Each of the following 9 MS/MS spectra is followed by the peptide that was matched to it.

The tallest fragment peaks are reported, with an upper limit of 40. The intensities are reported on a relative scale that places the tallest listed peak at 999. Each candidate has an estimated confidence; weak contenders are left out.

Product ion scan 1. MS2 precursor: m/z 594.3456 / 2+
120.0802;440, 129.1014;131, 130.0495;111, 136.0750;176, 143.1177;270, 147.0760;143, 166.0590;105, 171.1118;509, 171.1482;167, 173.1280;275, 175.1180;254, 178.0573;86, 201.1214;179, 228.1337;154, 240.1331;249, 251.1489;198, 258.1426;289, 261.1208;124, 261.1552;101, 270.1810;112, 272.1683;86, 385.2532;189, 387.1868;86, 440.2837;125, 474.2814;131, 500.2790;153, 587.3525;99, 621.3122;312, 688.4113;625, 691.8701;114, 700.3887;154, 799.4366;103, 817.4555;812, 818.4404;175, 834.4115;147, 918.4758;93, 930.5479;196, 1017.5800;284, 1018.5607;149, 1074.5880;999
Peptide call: IGSLETLWLR
Match confidence: 0.99
Also possible: none found
Matched peaks: 175.1180 y1; 474.2814 y3; 688.4113 y5; 817.4555 y6; 930.5479 y7; 1017.5800 y8; 1074.5880 y9; 171.1118 b2; 258.1426 b3; 500.2790 b5; 799.4366 y6-H2O; 240.1331 b3-H2O; 143.1177 a2; 173.1280 internal SL-CO; 201.1214 internal SL; 387.1868 internal GSLE

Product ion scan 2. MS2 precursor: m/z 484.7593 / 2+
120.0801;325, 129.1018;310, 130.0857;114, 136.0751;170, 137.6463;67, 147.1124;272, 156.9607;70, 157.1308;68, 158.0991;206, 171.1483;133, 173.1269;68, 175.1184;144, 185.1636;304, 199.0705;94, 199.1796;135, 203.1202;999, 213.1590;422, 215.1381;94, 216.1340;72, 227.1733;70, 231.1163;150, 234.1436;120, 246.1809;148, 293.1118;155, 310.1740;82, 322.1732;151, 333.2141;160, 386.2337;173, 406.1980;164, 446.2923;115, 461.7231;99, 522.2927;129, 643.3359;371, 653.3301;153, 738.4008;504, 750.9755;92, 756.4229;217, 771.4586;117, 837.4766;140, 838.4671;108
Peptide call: MVYEIVSK
Match confidence: 0.99
Also possible: none found
Matched peaks: 147.1124 y1; 234.1436 y2; 333.2141 y3; 446.2923 y4; 738.4008 y6; 837.4766 y7; 231.1163 b2; 129.1018 y1-H2O; 130.0857 y1-NH3; 216.1340 y2-H2O; 215.1381 y4-NH3++; 203.1202 a2; 406.1980 internal YEI; 136.0751 imm. Y

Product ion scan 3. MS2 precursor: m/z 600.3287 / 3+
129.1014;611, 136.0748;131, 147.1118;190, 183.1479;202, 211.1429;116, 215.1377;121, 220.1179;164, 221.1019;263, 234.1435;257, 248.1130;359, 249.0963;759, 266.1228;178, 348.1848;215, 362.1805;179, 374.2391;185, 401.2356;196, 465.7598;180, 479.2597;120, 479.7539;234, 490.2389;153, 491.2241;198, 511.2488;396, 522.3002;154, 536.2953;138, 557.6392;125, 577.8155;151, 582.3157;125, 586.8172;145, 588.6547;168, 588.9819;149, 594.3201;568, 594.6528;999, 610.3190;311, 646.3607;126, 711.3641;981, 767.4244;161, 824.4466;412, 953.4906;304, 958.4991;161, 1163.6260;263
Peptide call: QHIEKPLEITVYNSK
Match confidence: 0.99
Also possible: none found
Matched peaks: 147.1118 y1; 234.1435 y2; 348.1848 y3; 511.2488 y4; 610.3190 y5; 711.3641 y6; 824.4466 y7; 953.4906 y8; 1163.6260 y10; 582.3157 y10++; 646.3607 y11++; 767.4244 y13++; 557.6392 y14+++; 266.1228 b2; 129.1014 y1-H2O; 248.1130 b2-H2O; 249.0963 b2-NH3; 362.1805 b3-NH3; 490.2389 b4-H2O; 491.2241 b4-NH3; 958.4991 b8-NH3; 479.2597 b8-H2O++; 479.7539 b8-NH3++; 536.2953 b9-NH3++; 586.8172 b10-NH3++; 594.3201 prec-H2O+++; 594.6528 prec-NH3+++; 183.1479 internal PL-CO; 211.1429 internal PL; 215.1377 internal IT; 136.0748 imm. Y

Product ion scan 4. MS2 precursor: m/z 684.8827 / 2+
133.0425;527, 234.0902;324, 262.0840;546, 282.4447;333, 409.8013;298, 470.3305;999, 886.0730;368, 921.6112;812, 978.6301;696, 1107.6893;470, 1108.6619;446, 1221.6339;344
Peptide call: C[Carbamidomethyl]TEGPLQLPLLK
Match confidence: 0.90
Also possible: none found
Matched peaks: 470.3305 y4; 921.6112 y8; 978.6301 y9; 262.0840 b2; 133.0425 a1; 234.0902 a2

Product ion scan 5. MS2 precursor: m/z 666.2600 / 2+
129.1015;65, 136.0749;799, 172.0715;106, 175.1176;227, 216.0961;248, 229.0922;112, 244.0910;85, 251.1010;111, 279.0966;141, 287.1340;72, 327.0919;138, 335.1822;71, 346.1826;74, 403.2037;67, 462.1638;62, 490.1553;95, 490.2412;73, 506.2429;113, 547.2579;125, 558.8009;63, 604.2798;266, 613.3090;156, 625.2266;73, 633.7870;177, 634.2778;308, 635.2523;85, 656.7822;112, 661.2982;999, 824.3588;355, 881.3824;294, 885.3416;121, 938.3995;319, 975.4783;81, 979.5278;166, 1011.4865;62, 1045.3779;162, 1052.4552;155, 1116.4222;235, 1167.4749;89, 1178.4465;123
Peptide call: SQAC[Carbamidomethyl]SYGDQC[Carbamidomethyl]R
Match confidence: 0.99
Also possible: none found
Matched peaks: 175.1176 y1; 635.2523 y5; 885.3416 y7; 1045.3779 y8; 1116.4222 y9; 216.0961 b2; 287.1340 b3; 136.0749 imm. Y

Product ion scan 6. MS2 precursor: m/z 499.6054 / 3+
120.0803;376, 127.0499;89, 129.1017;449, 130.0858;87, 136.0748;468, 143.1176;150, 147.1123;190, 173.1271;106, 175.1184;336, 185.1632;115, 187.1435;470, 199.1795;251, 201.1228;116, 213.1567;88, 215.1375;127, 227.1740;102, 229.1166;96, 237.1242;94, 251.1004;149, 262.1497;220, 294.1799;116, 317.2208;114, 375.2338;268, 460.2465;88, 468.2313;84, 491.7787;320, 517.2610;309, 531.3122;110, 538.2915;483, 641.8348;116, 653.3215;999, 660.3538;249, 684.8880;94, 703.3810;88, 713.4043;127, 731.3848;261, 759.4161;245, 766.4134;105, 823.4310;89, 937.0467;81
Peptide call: TIKTETGIDYLSR
Match confidence: 0.99
Also possible: none found
Matched peaks: 175.1184 y1; 262.1497 y2; 375.2338 y3; 538.2915 y4; 653.3215 y5; 766.4134 y6; 823.4310 y7; 641.8348 y11++; 215.1375 b2; 731.3848 b7; 187.1435 a2; 173.1271 internal LS-CO; 201.1228 internal LS; 229.1166 internal ID; 136.0748 imm. Y

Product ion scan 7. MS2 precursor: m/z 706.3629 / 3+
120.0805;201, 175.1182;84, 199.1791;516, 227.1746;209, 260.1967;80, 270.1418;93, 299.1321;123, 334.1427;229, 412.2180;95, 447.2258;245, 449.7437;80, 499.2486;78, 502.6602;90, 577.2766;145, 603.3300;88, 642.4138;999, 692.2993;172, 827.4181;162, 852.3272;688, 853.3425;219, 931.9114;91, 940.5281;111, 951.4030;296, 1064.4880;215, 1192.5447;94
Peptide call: IIPSNISSIQLVC[Carbamidomethyl]DELC[Carbamidomethyl]R
Match confidence: 0.90
Also possible: none found
Matched peaks: 175.1182 y1; 577.2766 y4; 692.2993 y5; 852.3272 y6; 951.4030 y7; 1064.4880 y8; 1192.5447 y9; 227.1746 b2; 199.1791 a2; 299.1321 internal PSN; 412.2180 internal IPSN; 499.2486 internal PSNIS

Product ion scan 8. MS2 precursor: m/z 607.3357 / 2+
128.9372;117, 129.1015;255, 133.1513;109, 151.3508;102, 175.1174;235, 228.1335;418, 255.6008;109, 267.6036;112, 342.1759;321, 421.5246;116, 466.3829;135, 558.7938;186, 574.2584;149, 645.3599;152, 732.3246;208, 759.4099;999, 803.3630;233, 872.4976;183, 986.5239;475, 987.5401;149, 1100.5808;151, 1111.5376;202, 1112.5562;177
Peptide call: INNINQQTLR
Match confidence: 0.99
Also possible: none found
Matched peaks: 175.1174 y1; 645.3599 y5; 759.4099 y6; 872.4976 y7; 986.5239 y8; 1100.5808 y9; 228.1335 b2; 342.1759 b3

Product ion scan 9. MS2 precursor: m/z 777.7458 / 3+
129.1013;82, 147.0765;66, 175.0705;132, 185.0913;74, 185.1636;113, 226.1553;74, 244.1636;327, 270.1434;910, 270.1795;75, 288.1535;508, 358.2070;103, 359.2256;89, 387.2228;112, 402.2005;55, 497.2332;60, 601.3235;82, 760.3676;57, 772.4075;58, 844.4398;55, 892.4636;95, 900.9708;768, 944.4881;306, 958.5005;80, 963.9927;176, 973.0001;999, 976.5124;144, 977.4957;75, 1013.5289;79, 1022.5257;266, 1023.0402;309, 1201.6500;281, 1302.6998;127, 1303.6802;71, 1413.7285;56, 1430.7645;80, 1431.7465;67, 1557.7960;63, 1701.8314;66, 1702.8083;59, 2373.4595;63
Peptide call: SSLVGSPSSVQTPKPSSSLFNPK
Match confidence: 0.99
Also possible: none found
Matched peaks: 244.1636 y2; 358.2070 y3; 976.5124 y9; 1201.6500 y11; 601.3235 y11++; 1302.6998 y12; 1430.7645 y13; 900.9708 y17++; 944.4881 y18++; 973.0001 y19++; 1022.5257 y20++; 175.0705 b2; 288.1535 b3; 387.2228 b4; 129.1013 y1-H2O; 226.1553 y2-H2O; 958.5005 y9-H2O; 1413.7285 y13-NH3; 892.4636 y17-NH3++; 963.9927 y19-H2O++; 1013.5289 y20-H2O++; 270.1434 b3-H2O; 147.0765 a2; 359.2256 a4; 185.0913 internal SP; 270.1795 internal LVG

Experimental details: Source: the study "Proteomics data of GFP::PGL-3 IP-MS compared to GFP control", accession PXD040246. Derived from Caenorhabditis elegans. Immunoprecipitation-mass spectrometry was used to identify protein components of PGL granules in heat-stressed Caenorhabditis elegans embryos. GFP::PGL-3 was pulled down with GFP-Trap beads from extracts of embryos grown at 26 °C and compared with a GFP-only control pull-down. Embryo extracts incubated with GFP-Trap beads, washed, boiled in SDS buffer, SDS-PAGE and in-gel digestion; nanoLC (C18, 73-min gradient) on Orbitrap Exploris 480 with FAIMS Pro (CV -45/-65), DDA, label-free quantification. Conditions of this sample: material: embryos; treatment: heat stress (26 °C); extract: GFP-Trap immunoprecipitation. enzyme=trypsin. For these measurements the instrument was Orbitrap Exploris 480 and fragmentation was done by HCD.